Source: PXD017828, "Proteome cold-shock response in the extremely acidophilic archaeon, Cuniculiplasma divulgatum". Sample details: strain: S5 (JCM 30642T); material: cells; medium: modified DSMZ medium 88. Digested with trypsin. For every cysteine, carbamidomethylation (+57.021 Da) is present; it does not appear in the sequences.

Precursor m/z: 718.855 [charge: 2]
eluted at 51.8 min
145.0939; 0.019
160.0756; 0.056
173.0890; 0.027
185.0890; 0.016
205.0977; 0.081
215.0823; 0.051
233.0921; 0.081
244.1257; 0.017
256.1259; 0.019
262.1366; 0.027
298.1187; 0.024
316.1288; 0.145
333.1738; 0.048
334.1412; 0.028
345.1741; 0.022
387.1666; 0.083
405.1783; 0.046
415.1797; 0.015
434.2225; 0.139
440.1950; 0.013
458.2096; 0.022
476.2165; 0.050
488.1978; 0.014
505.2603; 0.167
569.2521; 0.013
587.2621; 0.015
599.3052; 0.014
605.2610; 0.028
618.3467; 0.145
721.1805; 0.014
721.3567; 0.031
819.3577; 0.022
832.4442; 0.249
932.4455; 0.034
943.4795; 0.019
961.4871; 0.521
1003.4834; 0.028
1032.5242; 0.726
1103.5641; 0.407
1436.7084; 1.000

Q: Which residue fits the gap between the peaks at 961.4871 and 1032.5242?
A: The residue matching the gap of 71.0371 is alanine (A), residue mass 71.0371.

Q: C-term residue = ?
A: K, that is, lysine.

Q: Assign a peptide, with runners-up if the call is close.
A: MTTAAEDVLATADK, 90%

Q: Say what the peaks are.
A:
262.14,y2
333.17,y3
434.22,y4
505.26,y5
618.35,y6
832.44,y8
961.49,y9
1032.52,y10
1103.56,y11
233.09,b2
334.14,b3
405.18,b4
476.22,b5
605.26,b6
819.36,b8
932.45,b9
1003.48,b10
244.13,y2-H2O
943.48,y9-H2O
215.08,b2-H2O
316.13,b3-H2O
387.17,b4-H2O
458.21,b5-H2O
205.10,a2
415.18,int(AEDV)

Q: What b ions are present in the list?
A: b2, b3, b4, b5, b6, b8, b9 and b10.